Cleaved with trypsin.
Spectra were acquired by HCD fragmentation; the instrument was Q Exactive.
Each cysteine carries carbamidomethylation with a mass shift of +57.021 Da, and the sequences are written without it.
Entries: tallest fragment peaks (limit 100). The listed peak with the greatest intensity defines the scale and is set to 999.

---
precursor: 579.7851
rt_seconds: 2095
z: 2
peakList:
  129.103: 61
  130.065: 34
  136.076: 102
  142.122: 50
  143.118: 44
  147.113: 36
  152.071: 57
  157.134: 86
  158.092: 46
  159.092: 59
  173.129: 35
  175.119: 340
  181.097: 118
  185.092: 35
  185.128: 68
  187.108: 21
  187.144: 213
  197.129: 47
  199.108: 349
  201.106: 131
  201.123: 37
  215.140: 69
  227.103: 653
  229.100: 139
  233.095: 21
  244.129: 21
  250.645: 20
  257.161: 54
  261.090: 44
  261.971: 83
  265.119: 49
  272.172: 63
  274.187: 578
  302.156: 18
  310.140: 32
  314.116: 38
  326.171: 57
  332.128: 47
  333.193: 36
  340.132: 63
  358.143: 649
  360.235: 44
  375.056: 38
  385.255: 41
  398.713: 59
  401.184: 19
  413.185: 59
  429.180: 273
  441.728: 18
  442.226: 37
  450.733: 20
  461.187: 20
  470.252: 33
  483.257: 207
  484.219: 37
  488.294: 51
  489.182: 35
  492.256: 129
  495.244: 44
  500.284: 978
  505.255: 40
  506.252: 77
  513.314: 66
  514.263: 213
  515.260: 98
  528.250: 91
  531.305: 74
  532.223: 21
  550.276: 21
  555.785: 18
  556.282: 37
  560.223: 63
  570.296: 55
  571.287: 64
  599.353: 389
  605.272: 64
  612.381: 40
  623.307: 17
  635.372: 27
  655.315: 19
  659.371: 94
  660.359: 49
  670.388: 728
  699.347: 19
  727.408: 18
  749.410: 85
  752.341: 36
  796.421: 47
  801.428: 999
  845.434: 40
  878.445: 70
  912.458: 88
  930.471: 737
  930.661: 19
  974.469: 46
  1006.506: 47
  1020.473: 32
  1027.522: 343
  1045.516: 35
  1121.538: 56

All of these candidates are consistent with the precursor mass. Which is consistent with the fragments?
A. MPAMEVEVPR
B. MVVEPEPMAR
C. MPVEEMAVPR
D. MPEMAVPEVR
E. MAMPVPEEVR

The answer is MPEMAVPEVR, option D. b and y ions with a match: 9 for A, 4 for B, 6 for C, 13 for D and 4 for E.

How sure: 0.99
Labelled peaks:
158.09 y1-NH3
175.12 y1
197.13 internal VP
199.11 internal PE-CO
201.11 a2
227.10 internal PE
229.10 b2
233.10 internal EM-CO
257.16 y2-NH3
261.09 internal EM
274.19 y2
314.12 internal EMA-H2O
326.17 internal VPE
332.13 internal EMA
340.13 b3-H2O
358.14 b3
429.18 internal PEMA
461.19 a4
483.26 y4-NH3
489.18 b4
500.28 y4
505.26 y9-H2O²⁺
514.26 y9²⁺
528.25 internal PEMAV
532.22 a5
560.22 b5
599.35 y5
670.39 y6
801.43 y7
912.46 y8-H2O
930.47 y8
1027.52 y9